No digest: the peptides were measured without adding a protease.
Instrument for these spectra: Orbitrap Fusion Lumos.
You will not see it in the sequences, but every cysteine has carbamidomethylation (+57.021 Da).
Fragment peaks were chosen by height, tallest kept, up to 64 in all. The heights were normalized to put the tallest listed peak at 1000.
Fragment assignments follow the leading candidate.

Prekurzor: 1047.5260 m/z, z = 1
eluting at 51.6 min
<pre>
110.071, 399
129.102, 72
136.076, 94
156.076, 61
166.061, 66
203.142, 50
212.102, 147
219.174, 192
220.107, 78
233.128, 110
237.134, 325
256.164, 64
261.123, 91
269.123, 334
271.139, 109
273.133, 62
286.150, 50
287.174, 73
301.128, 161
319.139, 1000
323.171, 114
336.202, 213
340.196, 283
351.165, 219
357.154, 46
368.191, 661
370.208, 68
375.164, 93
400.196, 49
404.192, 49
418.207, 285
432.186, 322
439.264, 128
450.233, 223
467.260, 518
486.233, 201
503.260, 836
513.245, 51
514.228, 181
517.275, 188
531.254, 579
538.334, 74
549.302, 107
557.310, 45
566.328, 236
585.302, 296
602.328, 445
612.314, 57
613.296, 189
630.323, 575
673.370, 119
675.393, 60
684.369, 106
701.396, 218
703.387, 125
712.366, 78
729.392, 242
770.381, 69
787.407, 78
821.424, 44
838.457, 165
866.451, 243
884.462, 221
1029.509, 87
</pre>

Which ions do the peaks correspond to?
319.139: y2; 418.207: y3; 517.275: y4; 673.370: y6; 787.407: y7; 884.462: y8; 261.123: b2; 375.164: b3; 432.186: b4; 531.254: b5; 630.323: b6; 729.392: b7; 866.451: b8; 301.128: y2-H2O; 400.196: y3-H2O; 770.381: y7-NH3; 513.245: b5-H2O; 514.228: b5-NH3; 612.314: b6-H2O; 613.296: b6-NH3; 712.366: b7-NH3; 233.128: a2; 404.192: a4; 503.260: a5; 602.328: a6; 701.396: a7; 838.457: a8; 1029.509: prec-H2O; 212.102: PN internal; 237.134: VH internal; 256.164: GVV internal; 269.123: PNG internal; 271.139: NGV internal; 336.202: VVH internal; 368.191: PNGV internal; 370.208: NGVV internal; 467.260: PNGVV internal; 566.328: PNGVVV internal; 110.071: imm. H; 136.076: imm. Y

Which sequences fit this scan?
YPNGVVVHY (0.99)

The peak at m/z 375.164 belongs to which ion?
m/z 375.164: b3, the first 3 residues (YPN), charge 1+.

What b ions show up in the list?
b2, b3, b4, b5, b6, b7 and b8.

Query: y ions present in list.
y2, y3, y4, y6, y7 and y8.

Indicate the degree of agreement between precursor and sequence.
Calculated m/z 1047.5258 implies an error of +0.2 ppm.